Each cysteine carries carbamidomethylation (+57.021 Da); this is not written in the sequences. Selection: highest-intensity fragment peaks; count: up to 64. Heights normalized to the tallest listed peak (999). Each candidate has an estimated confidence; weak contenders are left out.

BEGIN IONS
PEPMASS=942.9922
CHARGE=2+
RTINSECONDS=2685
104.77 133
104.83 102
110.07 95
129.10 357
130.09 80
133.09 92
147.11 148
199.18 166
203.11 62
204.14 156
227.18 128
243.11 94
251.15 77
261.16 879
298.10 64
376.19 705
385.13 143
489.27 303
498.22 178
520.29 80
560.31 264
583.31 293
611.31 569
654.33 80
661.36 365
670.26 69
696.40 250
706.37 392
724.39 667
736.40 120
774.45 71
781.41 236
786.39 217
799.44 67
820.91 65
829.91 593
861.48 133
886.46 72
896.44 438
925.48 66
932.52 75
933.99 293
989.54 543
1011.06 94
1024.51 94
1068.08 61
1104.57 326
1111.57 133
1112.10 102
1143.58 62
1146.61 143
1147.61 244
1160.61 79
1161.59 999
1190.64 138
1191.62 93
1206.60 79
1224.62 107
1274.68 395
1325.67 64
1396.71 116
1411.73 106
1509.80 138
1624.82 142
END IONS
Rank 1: LISCHLGN[Deamidated]GASITAIDGGK
Posterior probability: 99%
Calculated mass: 1883.9411 Da; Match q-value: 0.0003; From protein: Acetate kinase (ackA, A0A2R8A1N6); Observed mass: 1883.970 Da; Residues whose order the peaks leave open: none
Peak annotations: y1 at 147.11 | y2 at 204.14 | y3 at 261.16 | y4 at 376.19 | y5 at 489.27 | y6 at 560.31 | y7 at 661.36 | y8 at 774.45 | y9 at 861.48 | y10 at 932.52 | y11 at 989.54 | y12 at 1104.57 | y13 at 1161.59 | y14 at 1274.68 | y15 at 1411.73 | y15^2 at 706.37 | y16^2 at 786.39 | y17^2 at 829.91 | y18^2 at 886.46 | b2 at 227.18 | b5 at 611.31 | b6 at 724.39 | b7 at 781.41 | b8 at 896.44 | b10 at 1024.51 | b12 at 1224.62 | b13 at 1325.67 | b14 at 1396.71 | b15 at 1509.80 | b16 at 1624.82 | y1-18 at 129.10 | y1-17 at 130.09 | y13-18 at 1143.58 | y17-18^2 at 820.91 | b12-18 at 1206.60 | b13-18^2 at 654.33 | a2 at 199.18 | a5 at 583.31 | a6 at 696.40 | prec-18^2 at 933.99 | internal-HL at 251.15 | internal-CH at 298.10 | internal-SCH at 385.13 | internal-ISCH at 498.22 | H immonium at 110.07

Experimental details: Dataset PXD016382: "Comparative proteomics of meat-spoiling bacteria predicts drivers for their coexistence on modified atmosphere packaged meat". Sample conditions: material: bacterial cells; medium: meat simulation medium; time: exponential growth phase. Enzyme: trypsin. Acquired on Q Exactive HF-X with HCD.